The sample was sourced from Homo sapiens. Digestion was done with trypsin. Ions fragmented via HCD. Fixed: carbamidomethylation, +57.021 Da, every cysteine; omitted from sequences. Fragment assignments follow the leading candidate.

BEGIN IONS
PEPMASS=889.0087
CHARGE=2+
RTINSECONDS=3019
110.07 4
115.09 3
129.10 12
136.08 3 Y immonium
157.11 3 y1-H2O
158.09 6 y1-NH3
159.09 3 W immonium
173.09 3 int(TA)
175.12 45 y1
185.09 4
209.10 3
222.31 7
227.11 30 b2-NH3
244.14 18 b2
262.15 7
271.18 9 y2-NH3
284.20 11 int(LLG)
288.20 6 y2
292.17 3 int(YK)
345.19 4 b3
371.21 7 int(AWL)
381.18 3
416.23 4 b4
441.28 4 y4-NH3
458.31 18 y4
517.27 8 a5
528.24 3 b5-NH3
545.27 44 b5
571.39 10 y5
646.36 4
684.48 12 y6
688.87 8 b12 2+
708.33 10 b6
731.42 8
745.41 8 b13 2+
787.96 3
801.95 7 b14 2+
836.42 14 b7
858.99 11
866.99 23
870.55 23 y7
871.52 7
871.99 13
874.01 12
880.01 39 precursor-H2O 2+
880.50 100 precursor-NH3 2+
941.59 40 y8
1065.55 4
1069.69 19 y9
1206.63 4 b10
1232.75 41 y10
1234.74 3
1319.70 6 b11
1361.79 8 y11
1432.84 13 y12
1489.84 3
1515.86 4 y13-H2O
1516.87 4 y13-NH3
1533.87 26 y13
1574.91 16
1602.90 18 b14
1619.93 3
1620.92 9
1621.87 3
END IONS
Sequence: SRTAEYKAWLLGLLR, high
Mass error: -1.0 ppm | Share of listed intensity explained: 80% | Backbone bonds with an ion: 13 of 14 | Protein match: Glycine N-methyltransferase (GNMT, Q14749) | Species: Homo sapiens | Observed mass: 1776.003 Da